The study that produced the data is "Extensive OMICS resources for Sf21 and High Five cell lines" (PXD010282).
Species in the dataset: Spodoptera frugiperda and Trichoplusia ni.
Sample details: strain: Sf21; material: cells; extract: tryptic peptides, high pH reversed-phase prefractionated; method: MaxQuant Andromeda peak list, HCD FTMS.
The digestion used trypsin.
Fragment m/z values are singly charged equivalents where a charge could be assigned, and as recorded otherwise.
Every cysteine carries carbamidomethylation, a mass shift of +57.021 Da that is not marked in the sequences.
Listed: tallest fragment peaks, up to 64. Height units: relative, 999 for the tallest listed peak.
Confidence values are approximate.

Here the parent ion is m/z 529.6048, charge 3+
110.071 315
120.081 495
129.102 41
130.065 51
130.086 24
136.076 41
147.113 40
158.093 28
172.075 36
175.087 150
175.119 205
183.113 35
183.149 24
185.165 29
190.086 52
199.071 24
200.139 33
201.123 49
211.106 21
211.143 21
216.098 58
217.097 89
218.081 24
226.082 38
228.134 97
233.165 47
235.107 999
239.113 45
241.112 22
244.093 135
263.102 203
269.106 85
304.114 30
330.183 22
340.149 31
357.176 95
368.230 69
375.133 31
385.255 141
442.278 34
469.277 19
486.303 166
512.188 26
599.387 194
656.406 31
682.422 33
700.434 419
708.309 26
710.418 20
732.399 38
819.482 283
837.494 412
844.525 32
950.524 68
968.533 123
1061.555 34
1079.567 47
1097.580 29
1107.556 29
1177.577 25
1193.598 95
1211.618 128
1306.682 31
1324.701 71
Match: DFINEMHTITPLR - 0.99
Mods: none; Calculated mass: 1585.7923 Da; Share of listed intensity explained: 83%; Precursor neutral mass: 1585.793 Da; Residues whose order the peaks leave open: D1-F2, P11-L12
Peak labels:
- 110.071: H immonium
- 120.081: F immonium
- 158.093: y1-NH3
- 175.119: y1
- 183.149: int(PL-CO)
- 200.139: int(IN-CO)
- 211.143: int(PL)
- 216.098: int(NE-CO)
- 226.082: int(NE-H2O)
- 228.134: int(IN)
- 235.107: a2
- 239.113: int(HT)
- 241.112: int(MH-CO)
- 244.093: int(NE)
- 263.102: b2
- 269.106: int(MH)
- 357.176: int(INE)
- 368.230: y3-NH3
- 375.133: int(NEM)
- 385.255: y3
- 469.277: y4-NH3
- 486.303: y4
- 512.188: int(NEMH)
- 599.387: y5
- 682.422: y6-H2O
- 700.434: y6
- 819.482: y7-H2O
- 837.494: y7
- 950.524: y8-H2O
- 968.533: y8
- 1079.567: y9-H2O
- 1097.580: y9
- 1193.598: y10-H2O
- 1211.618: y10
- 1306.682: y11-H2O
- 1324.701: y11